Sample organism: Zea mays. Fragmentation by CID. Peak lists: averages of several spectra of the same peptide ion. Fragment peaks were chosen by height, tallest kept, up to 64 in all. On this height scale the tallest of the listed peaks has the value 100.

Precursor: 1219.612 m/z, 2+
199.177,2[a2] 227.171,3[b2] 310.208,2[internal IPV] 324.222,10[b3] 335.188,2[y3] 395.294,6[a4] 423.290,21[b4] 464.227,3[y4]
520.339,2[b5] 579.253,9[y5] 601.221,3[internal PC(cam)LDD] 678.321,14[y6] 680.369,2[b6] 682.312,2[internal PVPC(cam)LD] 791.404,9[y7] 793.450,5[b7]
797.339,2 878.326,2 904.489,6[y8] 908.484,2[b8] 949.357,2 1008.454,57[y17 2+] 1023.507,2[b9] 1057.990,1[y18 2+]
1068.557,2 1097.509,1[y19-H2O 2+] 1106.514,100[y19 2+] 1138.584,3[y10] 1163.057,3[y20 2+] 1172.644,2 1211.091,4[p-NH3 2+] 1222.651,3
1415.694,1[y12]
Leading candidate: IIPVPC(cam)LDDNYAYLIVDESTK
Confidence in the match: 0.99
Alternative assignments: none
Mods: carbamidomethylation on C6
Molecular formula: C110H172N24O36S
Bond coverage: 16 of 20
Residues the ladder does not order: N10-Y11, A12-Y13, S19-K21